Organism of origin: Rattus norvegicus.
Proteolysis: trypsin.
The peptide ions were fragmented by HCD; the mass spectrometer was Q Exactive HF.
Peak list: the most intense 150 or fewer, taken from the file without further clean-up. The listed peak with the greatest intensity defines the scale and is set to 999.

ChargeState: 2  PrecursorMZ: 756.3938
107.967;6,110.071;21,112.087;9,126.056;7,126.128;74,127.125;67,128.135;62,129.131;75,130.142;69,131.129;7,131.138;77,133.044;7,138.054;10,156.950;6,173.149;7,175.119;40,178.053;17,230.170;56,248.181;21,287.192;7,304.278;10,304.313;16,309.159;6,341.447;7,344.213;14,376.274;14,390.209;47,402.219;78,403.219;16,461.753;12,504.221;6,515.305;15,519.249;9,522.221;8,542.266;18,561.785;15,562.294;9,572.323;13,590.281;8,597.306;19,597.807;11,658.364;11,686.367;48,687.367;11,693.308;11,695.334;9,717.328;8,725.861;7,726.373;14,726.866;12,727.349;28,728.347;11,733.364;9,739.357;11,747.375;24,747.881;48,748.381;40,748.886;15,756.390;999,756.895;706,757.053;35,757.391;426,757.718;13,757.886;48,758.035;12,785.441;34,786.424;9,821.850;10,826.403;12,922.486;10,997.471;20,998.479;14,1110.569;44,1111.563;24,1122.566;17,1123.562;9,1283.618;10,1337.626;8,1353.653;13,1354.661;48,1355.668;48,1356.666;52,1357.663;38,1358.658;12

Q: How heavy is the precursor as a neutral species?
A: Subtract 1.00728 from the m/z and multiply the result by 2: 1510.773 Da.

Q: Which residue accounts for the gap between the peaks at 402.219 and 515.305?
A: With a residue mass of 113.084, leucine or isoleucine (L/I) matches the gap of 113.086.

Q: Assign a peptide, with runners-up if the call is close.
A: (+229.16)-GDLGNVHAEASGR (99%)

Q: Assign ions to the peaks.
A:
precursor(2+): 756.390
precursor(2+) iso1: 756.895
precursor(2+) iso2: 757.391
b2: 402.219
reporter ion: 131.138
reporter ion: 129.131
reporter ion: 126.128
reporter ion: 130.142
reporter ion: 127.125
reporter ion: 128.135
whole tag: 230.170
b5: 686.367
precursor-17(2+): 747.881
precursor(2+) iso3: 757.886
y4: 390.209
y11: 1110.569
precursor-17(2+) iso1: 748.381
y1: 175.119
b6: 785.441
y7: 727.349
y11 iso1: 1111.563
precursor-18(2+): 747.375
imm(H): 110.071
y10: 997.471
b10(2+): 597.306
b9: 1122.566
b2 iso1: 403.219
b9(2+): 561.785
b3: 515.305
precursor-17(2+) iso2: 748.886
y10 iso1: 998.479
b4: 572.323
b7(2+): 461.753
y8: 826.403
y7 iso1: 728.347
b5 iso1: 687.367
b10(2+) iso1: 597.807
b7: 922.486
b9 iso1: 1123.562
y5: 519.249
imm(R-17): 112.087
y6: 590.281
b1: 287.192

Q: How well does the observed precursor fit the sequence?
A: Since the calculated m/z is 756.3918, the error works out to +2.6 ppm.